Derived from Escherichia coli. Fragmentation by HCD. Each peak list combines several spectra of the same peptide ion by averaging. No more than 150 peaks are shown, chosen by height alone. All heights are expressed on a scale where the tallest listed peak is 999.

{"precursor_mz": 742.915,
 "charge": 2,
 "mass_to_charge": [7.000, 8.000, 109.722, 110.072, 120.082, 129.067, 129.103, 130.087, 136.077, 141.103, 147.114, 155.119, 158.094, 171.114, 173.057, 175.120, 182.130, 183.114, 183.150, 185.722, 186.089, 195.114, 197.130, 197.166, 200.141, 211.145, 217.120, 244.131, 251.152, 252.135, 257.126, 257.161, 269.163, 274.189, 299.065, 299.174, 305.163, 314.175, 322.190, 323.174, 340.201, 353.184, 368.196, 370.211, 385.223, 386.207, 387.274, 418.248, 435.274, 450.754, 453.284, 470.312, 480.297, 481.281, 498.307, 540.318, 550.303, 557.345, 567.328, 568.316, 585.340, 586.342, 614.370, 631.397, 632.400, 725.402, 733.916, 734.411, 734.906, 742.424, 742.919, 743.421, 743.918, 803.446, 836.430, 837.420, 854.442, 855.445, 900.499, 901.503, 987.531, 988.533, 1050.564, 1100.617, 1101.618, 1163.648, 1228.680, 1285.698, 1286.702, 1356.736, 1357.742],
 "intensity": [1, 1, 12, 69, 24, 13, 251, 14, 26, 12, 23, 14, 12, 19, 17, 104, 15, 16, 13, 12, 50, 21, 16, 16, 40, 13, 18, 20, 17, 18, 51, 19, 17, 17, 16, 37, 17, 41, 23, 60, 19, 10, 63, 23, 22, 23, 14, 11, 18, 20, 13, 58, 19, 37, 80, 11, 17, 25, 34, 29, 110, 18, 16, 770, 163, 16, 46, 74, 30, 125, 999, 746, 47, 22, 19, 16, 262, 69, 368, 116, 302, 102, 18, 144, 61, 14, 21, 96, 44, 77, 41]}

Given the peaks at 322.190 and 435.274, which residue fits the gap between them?
The gap is 113.084, which matches leucine or isoleucine (L/I), residue mass 113.084.

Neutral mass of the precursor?
1483.815 Da [(m/z − 1.00728) × 2].

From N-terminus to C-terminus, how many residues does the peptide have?
Peptide length = 14 residues.

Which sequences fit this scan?
* KAGQLSPGDPVLFR: 99%

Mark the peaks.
{"742.919": "parent++", "631.397": "y5", "743.421": "parent++ M+1", "900.499": "y8", "987.531": "y9", "854.442": "b9", "632.400": "y5 M+1", "1100.617": "y10", "901.503": "y8 M+1", "585.340": "b6", "175.120": "y1", "988.533": "y9 M+1", "1285.698": "y12", "498.307": "b5", "1356.736": "y13", "734.411": "parent-NH3++", "855.445": "b9 M+1", "368.196": "b4-NH3", "1101.618": "y10 M+1", "470.312": "a5", "257.126": "int(AGQ)", "186.089": "int(GQ)", "743.918": "parent++ M+2", "733.916": "parent-H2O++", "1286.702": "y12 M+1", "1357.742": "y13 M+1", "200.141": "b2", "481.281": "b5-NH3", "299.174": "int(GQL)", "567.328": "b6-H2O", "734.906": "parent-NH3++ M+1", "568.316": "b6-NH3", "557.345": "a6", "120.082": "F immonium", "386.207": "int(GQLS)", "322.190": "y2", "370.211": "b8++", "385.223": "b4", "803.446": "y7", "1228.680": "y11", "450.754": "y8++", "257.161": "b3", "836.430": "b9-H2O", "480.297": "b5-H2O", "435.274": "y3", "1050.564": "b11", "586.342": "b6 M+1", "305.163": "y2-NH3", "173.057": "int(GD)", "837.420": "b9-NH3", "183.114": "b2-NH3", "614.370": "y5-NH3", "197.130": "int(PV)", "182.130": "b2-H2O", "1163.648": "b12", "129.067": "int(AG)", "158.094": "y1-NH3", "418.248": "y3-NH3"}

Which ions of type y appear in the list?
y1, y2, y3, y5, y7, y8, y9, y10, y11, y12 and y13.

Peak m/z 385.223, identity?
m/z 385.223 is labelled b4, which refers to the first 4 residues (KAGQ), charge 1+.

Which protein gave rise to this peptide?
Intermembrane transport protein PqiB (pqiB, P43671), residues 166 to 179.

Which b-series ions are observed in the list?
b2, b3, b4, b5, b6, b8, b9, b11 and b12.